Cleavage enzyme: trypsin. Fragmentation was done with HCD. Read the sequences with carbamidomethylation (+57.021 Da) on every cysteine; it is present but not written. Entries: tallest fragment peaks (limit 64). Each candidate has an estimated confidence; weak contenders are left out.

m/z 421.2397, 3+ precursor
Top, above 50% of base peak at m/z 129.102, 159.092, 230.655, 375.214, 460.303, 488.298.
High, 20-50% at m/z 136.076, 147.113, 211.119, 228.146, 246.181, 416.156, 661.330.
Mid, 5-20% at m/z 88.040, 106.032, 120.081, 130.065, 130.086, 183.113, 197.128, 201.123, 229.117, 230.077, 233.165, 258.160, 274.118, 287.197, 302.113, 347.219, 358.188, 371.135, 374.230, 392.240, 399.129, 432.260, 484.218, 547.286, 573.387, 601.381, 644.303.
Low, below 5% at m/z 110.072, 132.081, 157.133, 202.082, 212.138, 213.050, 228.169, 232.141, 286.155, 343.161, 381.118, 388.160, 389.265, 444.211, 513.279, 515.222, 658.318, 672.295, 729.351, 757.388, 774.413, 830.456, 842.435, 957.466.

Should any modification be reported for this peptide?
No.

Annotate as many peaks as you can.
* 147.11 = y(1) +K
* 246.18 = y(2) +V
* 432.26 = y(3) +W
* 547.29 = y(4) +D
* 661.33 = y(5) +N
* 774.41 = y(6) +I
* 228.15 = b(2) +AR
* 375.21 = b(3) +F
* 488.30 = b(4) +I
* 601.38 = b(5) +I
* 830.46 = b(7) +ND
* 129.10 = y(1)-H2O
* 130.09 = y(1)-NH3
* 228.17 = y(2)-H2O
* 644.30 = y(5)-NH3
* 757.39 = y(6)-NH3
* 211.12 = b(2)-NH3
* 358.19 = b(3)-NH3
* 347.22 = a(3)
* 460.30 = a(4)
* 573.39 = a(5)
* 202.08 = int(ND-CO)
* 230.08 = int(ND)
* 258.16 = int(WV-CO)
* 274.12 = int(DW-CO)
* 286.16 = int(WV)
* 302.11 = int(DW)
* 343.16 = int(IND)
* 416.16 = int(NDW)
* 515.22 = int(NDWV)
* 88.04 = imm D
* 120.08 = imm F
* 159.09 = imm W

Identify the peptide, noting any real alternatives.
ARFIINDWVK 99%

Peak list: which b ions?
b2, b3, b4, b5 and b7.

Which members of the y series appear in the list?
y1, y2, y3, y4, y5 and y6.